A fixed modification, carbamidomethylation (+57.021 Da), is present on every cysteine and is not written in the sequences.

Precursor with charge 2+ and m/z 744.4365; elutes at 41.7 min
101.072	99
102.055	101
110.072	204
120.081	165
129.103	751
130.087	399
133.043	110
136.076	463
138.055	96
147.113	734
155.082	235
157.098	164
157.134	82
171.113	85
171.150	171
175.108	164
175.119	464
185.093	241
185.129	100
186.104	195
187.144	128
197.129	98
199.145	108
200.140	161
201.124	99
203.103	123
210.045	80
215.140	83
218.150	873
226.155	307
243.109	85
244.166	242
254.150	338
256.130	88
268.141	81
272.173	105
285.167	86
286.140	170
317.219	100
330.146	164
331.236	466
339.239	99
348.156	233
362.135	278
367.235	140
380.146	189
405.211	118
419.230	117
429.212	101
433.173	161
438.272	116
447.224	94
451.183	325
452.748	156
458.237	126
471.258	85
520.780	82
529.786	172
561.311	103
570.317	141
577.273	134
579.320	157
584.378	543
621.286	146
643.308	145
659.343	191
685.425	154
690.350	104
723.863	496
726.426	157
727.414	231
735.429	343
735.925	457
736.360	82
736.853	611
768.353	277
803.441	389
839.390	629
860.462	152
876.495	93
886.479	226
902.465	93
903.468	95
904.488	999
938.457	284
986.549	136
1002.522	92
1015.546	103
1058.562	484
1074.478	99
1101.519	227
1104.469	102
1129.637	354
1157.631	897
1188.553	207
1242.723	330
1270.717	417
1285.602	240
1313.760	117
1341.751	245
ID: QRYELLTPGVIAK (confident, 99%)
Modified residues: none
Molecular formula: C68H114N18O19
Theoretical neutral mass: 1486.8508 Da
Precursor mass error: +5.2 ppm
Explained intensity: 55%
Backbone bonds with an ion: 8 of 12
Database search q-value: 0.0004
Protein match: Myosin-10-like (LOC116307794, A0A6P8J216)
Matched peaks:
101.07: a1+
102.06: imm(E)
129.10: y1-H2O+
130.09: y1-NH3+
136.08: imm(Y)
147.11: y1+
155.08: int(PG)
157.10: int(GV)
157.13: int(IA-CO)
185.13: int(IA)
187.14: int(LT-CO)
197.13: int(LT-H2O)
200.14: y2-H2O+
201.12: y2-NH3+
215.14: int(LT)
218.15: y2+
254.15: int(PGV)
256.13: int(TPG)
268.14: b2-NH3+
285.17: b2+
331.24: y3+
367.24: int(PGVI)
438.27: int(PGVIA)
452.75: b7++
520.78: b9-H2O++
529.79: b9++
570.32: b10-H2O++
577.27: b4+
579.32: b10++
584.38: y6+
685.43: y7+
735.43: parent-H2O++
735.93: parent-NH3++
803.44: b6+
876.50: a7+
886.48: b7-H2O+
904.49: b7+
1058.56: b9+
1129.64: a10+
1157.63: b10+
1242.72: a11+
1270.72: b11+
1313.76: a12+
1341.75: b12+

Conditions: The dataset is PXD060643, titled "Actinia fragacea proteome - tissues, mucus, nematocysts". Species of origin: Actinia fragacea. Sample details: extract: SDT buffer protein extract, trypsin digest. Digestion: trypsin. Instrument used: Q Exactive HF. Fragmentation used: HCD.